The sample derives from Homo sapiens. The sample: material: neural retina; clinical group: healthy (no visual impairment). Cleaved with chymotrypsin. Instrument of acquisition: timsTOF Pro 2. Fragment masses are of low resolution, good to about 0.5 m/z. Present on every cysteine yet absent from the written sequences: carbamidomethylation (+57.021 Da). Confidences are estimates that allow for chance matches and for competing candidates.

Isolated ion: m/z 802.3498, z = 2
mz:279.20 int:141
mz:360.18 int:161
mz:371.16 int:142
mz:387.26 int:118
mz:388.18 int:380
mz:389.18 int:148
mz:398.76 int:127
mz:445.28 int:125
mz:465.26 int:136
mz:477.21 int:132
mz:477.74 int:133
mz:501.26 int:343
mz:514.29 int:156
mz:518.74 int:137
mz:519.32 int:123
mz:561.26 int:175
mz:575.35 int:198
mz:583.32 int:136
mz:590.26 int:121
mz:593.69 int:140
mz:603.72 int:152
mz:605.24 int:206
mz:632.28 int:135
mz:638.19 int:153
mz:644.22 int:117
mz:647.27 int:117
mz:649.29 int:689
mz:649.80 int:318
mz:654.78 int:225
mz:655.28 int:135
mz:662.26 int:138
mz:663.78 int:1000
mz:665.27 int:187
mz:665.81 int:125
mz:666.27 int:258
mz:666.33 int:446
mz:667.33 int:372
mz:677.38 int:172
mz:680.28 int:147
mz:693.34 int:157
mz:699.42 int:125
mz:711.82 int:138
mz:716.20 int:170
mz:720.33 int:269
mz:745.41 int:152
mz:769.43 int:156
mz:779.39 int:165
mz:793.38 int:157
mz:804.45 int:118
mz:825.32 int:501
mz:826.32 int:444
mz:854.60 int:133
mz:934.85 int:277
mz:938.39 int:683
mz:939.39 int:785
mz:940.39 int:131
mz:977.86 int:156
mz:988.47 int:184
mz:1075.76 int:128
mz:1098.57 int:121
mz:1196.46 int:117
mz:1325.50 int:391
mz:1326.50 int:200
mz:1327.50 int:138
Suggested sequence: DMDKDGYISNGELF (0.99)
Mods: none
Monoisotopic mass: 1602.6872 Da
Matched intensity: 30%
Cleavages seen: 7 of 13
Ions assigned: 279.20 [y2]; 465.26 [y4]; 561.26 [y5-H2O]; 605.24 [b5]; 644.22 [b6-H2O]; 649.29 [y6-NH3]; 662.26 [b6]; 666.33 [y6]; 779.39 [y7]; 793.38 [prec-H2O^2+]; 825.32 [b7]; 938.39 [b8]; 1196.46 [b11]; 1325.50 [b12]; 1326.50 [b12 iso1]